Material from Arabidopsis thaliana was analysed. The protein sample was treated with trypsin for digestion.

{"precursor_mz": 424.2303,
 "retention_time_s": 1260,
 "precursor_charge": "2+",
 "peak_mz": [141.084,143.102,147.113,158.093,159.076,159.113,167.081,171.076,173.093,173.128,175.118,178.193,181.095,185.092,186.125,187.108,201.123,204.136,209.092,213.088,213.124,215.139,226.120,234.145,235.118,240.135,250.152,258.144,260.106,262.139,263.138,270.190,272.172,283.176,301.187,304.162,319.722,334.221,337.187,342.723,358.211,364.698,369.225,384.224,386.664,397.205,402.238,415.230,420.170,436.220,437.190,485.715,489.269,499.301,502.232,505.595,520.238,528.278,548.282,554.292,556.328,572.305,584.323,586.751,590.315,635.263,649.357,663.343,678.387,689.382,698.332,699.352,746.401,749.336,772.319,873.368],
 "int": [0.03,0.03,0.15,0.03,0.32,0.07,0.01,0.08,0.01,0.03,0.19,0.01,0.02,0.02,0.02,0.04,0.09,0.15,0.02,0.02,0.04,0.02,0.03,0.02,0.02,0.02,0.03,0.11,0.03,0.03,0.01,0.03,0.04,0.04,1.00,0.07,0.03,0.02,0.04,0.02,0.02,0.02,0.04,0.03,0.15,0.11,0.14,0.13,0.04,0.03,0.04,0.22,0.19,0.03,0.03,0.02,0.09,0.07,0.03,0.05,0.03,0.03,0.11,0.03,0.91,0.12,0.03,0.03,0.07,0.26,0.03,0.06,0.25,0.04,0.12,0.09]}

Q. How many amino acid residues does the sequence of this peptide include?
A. 9 residues long.

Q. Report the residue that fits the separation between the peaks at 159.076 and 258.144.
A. The difference is 99.068, which corresponds to valine (V), residue mass 99.068.

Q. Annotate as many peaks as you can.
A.
- 147.113: y_1
- 204.136: y_2
- 301.187: y_3
- 402.238: y_4
- 489.269: y_5
- 590.315: y_6
- 689.382: y_7
- 746.401: y_8
- 159.076: b_2
- 258.144: b_3
- 186.125: y_2-18
- 187.108: y_2-17
- 283.176: y_3-18
- 384.224: y_4-18
- 572.305: y_6-18
- 364.698: y_8-18^2
- 240.135: b_3-18
- 173.128: int VT-28
- 201.123: int VT

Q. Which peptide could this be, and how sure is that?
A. TGVTSTPGK
How sure: confident, 99%